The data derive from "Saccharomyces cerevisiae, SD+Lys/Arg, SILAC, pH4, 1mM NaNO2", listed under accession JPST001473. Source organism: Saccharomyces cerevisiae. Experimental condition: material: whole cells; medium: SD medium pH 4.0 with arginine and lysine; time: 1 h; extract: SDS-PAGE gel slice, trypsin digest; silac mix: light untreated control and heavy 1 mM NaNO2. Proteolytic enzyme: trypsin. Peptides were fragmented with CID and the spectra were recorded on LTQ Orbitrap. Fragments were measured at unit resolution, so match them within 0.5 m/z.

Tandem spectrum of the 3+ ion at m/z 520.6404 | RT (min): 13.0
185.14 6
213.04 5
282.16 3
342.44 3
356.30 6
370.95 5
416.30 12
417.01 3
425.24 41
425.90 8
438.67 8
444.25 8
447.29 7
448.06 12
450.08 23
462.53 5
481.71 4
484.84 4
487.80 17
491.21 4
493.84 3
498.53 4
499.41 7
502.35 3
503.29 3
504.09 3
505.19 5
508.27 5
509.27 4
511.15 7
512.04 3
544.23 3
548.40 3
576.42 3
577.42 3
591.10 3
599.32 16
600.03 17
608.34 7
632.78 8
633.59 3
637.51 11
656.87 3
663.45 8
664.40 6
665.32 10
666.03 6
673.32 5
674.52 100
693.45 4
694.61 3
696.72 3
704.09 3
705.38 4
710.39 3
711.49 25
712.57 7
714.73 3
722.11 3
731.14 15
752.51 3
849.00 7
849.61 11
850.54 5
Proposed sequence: VLK[+4.0251]QTHPDTGISQK[+4.0251], 99%
Modifications: a SILAC label on K3 and a SILAC label on K14 | Chemical formula: C67H106[2H]8N20O22 | Calculated mass: 1558.8919 Da | Mass error: +4.8 ppm | Bond coverage: 6 of 13 | Neutral mass: 1558.899 Da | Order not fixed by the main ion series: K3-T5, T9-K14
Labelled peaks: 674.52 y12++; 425.24 y8++; 711.49 b6; 450.08 y12+++; 487.80 y13+++; 599.32 y11-H2O++; 731.14 y13++; 416.30 y8-H2O++; 849.61 y8; 637.51 y6; 712.57 b6 13C; 850.54 y8 13C; 752.51 y7; 493.84 y9++